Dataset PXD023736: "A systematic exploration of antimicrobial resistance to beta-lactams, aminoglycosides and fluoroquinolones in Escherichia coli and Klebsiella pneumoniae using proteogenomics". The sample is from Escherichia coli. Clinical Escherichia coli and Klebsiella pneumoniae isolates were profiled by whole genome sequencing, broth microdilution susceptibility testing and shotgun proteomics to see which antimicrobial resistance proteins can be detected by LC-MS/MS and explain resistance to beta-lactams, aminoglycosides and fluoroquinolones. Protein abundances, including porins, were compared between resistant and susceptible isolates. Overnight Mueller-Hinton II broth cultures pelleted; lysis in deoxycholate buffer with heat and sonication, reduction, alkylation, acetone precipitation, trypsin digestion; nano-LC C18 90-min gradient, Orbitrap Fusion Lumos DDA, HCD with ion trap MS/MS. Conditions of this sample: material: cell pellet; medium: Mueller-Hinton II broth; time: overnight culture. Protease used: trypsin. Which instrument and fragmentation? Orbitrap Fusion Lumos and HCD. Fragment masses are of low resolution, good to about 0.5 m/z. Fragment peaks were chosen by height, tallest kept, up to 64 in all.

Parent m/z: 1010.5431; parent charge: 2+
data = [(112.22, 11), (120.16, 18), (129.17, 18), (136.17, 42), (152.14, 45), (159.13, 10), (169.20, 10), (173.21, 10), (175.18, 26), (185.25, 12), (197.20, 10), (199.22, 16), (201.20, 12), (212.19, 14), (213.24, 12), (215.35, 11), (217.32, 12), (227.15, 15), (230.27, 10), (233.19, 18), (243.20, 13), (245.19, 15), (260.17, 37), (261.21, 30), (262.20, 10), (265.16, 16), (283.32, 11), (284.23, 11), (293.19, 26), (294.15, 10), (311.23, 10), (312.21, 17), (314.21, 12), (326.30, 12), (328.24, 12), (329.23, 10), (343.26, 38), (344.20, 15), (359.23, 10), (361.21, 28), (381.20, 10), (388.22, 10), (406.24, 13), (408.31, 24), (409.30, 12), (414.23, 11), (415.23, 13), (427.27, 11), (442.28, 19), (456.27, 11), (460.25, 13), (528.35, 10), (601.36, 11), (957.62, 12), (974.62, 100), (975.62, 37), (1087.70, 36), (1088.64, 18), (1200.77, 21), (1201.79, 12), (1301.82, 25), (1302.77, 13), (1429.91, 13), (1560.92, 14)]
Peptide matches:
* MQTVMQTLLPYLNQALR (99%)
Mods: none | Error: +3.5 ppm | Bond coverage: 11 of 16 | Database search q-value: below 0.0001 | Order not shown by the fragments: M1-Q2, P10-L12, N13-Q14, A15-L16
Ion assignments:
136.17: immonium Y
175.18: y1+
243.20: b2-NH3+
260.17: b2+
343.26: b3-H2O+
359.23: y3+
361.21: b3+
442.28: b4-H2O+
460.25: b4+
601.36: y5+
957.62: y8-NH3+
974.62: y8+
975.62: y8+ isotope
1087.70: y9+
1088.64: y9+ isotope
1200.77: y10+
1201.79: y10+ isotope
1301.82: y11+
1302.77: y11+ isotope
1429.91: y12+
1560.92: y13+